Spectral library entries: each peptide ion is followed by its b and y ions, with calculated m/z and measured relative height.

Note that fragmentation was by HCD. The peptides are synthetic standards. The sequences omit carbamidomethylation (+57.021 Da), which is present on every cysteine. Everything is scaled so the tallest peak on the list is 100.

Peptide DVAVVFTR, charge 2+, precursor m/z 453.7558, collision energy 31
175.119 [6] y1
215.103 [46] b2
261.655 [1] y4²⁺
276.167 [3] y2
286.140 [31] b3
385.208 [4] b4
423.235 [19] y3
522.303 [60] y4
621.372 [39] y5
692.409 [100] y6

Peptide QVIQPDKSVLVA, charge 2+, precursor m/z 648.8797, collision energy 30
189.123 [100] y2
228.134 [41] b2
302.207 [9] y3
341.218 [84] b3
448.745 [16] b8²⁺
469.277 [56] b4
498.280 [25] b9²⁺
554.822 [16] b10²⁺
604.356 [3] b11²⁺
616.403 [3] y6
681.357 [3] b6
809.452 [6] b7
828.483 [94] y8
896.484 [19] b8
956.541 [9] y9
995.552 [75] b9
1108.636 [94] b10

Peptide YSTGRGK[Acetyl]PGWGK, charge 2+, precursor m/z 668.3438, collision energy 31
147.113 [28] y1
204.134 [58] y2
251.103 [8] b2
390.214 [20] y3
396.704 [2] b7²⁺
447.235 [8] y4
473.741 [6] b9²⁺
492.772 [3] y9²⁺
543.296 [18] y10²⁺
544.288 [84] y5
565.273 [3] b5
566.780 [10] b10²⁺
586.812 [32] y11²⁺
595.291 [24] b11²⁺
622.294 [8] b6
771.415 [3] y7
792.400 [100] b7
946.474 [44] b9
984.537 [9] y9
1085.585 [10] y10
1132.553 [40] b10
1172.617 [7] y11
1189.575 [24] b11

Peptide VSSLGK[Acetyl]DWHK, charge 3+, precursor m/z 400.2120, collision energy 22
147.113 [3] y1
187.108 [8] b2
284.172 [2] y2
406.706 [9] y6²⁺
463.248 [15] y7²⁺
470.251 [2] y3
506.764 [46] y8²⁺
550.280 [100] y9²⁺
585.278 [4] y4
755.383 [2] y5
812.405 [16] y6
925.489 [3] y7